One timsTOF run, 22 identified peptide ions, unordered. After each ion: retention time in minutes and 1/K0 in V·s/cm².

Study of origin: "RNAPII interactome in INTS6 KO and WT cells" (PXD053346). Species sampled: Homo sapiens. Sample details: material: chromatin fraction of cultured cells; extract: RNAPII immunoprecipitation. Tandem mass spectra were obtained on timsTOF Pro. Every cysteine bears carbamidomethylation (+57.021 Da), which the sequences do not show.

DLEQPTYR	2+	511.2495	13.8	0.847
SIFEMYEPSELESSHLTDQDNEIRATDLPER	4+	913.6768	32.6	1.022
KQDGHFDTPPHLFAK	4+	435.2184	17.0	0.786
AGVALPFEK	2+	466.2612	26.2	0.778
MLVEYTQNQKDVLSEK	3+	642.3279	20.4	0.888
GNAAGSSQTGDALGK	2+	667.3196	8.4	0.917
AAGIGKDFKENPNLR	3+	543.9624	13.9	0.844
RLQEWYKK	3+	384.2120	10.7	0.696
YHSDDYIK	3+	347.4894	9.6	0.685
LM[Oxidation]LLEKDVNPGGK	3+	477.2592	19.1	0.756
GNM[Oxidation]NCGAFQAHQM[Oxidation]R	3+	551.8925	7.9	0.811
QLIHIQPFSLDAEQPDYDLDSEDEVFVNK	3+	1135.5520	38.3	1.097
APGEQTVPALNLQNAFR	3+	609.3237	33.0	0.886
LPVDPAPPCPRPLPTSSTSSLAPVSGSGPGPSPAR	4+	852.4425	27.0	1.080
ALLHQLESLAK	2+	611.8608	26.0	0.970
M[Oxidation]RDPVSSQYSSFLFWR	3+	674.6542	34.9	0.846
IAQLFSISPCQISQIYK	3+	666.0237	39.8	0.842
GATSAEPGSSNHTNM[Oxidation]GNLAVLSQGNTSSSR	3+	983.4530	16.4	0.974
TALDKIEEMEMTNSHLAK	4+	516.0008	25.9	0.805
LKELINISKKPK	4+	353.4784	12.6	0.683
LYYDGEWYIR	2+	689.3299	30.7	0.974
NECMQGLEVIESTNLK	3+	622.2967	30.8	0.887